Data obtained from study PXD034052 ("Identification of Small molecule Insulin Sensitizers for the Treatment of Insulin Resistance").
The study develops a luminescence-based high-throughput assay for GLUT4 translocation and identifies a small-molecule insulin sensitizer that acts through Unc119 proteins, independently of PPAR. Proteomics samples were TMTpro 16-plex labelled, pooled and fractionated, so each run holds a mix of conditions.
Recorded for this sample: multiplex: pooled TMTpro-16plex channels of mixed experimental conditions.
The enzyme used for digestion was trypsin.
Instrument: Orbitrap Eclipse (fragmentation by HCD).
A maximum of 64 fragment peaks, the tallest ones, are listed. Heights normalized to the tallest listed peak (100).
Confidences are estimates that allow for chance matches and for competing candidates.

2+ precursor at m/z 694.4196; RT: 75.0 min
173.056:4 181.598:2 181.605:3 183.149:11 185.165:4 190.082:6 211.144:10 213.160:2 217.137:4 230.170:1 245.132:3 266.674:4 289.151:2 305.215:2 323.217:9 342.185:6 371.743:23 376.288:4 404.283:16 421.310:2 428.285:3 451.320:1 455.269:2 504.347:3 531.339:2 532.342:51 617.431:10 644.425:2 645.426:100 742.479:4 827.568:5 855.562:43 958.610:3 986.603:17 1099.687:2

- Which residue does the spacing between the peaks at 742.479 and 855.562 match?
  Difference 113.083, in line with leucine or isoleucine (L/I) (residue mass 113.084).

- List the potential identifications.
  [TMTpro]-VQIPIMLVGN [almost certain]

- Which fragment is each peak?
  190.082 -> y2 | 289.151 -> y3 | 404.283 -> b1 | 532.342 -> b2 | 645.426 -> b3 | 742.479 -> b4 | 855.562 -> b5 | 986.603 -> b6 | 1099.687 -> b7 | 173.056 -> y2-NH3 | 376.288 -> a1 | 504.347 -> a2 | 617.431 -> a3 | 827.568 -> a5 | 958.610 -> a6 | 183.149 -> int IP-CO | 185.165 -> int LV-CO | 211.144 -> int IP | 213.160 -> int LV | 217.137 -> int IM-CO | 245.132 -> int IM | 342.185 -> int PIM | 455.269 -> int IPIM | 305.215 -> intact tag

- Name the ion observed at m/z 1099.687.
  The peak at m/z 1099.687 comes from b7, that is, the first 7 residues (VQIPIML), charge 1+.